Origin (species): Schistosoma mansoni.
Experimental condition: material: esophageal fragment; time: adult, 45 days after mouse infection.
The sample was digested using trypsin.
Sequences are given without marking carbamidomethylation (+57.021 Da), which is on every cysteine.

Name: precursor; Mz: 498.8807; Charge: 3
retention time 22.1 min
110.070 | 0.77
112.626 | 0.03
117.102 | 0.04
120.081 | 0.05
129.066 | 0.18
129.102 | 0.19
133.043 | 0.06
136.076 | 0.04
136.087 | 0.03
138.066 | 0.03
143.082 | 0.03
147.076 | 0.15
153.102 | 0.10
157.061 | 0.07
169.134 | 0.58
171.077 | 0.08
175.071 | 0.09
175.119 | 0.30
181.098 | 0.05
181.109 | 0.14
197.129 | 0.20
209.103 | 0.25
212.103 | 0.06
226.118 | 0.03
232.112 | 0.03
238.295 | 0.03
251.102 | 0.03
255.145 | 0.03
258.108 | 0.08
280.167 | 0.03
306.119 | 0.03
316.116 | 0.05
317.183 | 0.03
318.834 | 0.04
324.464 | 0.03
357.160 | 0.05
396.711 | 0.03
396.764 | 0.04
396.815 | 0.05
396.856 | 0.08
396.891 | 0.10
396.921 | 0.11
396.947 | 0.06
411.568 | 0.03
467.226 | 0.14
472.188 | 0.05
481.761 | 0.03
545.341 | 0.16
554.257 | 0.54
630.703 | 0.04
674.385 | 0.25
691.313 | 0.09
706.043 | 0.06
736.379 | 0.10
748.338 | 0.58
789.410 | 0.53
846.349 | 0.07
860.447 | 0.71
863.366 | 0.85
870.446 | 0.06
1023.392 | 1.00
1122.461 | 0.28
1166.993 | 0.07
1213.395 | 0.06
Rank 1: SSTPVCN[Deamidated]GHSYER (prob. 0.99)
PTMs: deamidation on N7; Molecular formula: C60H91N19O24S; Monoisotopic mass: 1493.6205 Da; Error: -0.2 ppm; Cleavages seen: 9 of 12; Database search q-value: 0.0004; Measured neutral mass: 1493.620 Da
Fragment matches: 110.070 is H immonium, 133.043 is C(cam) immonium, 136.076 is Y immonium, 147.076 is a2, 157.061 is b2-H2O, 169.134 is internal PV-CO, 175.071 is b2, 175.119 is y1, 197.129 is internal PV, 251.102 is internal SY, 258.108 is b3-H2O, 357.160 is internal PVC, 467.226 is y3, 472.188 is internal PVCN[Deamidated], 554.257 is y4, 691.313 is y5, 748.338 is y6, 863.366 is y7, 1023.392 is y8, 1122.461 is y9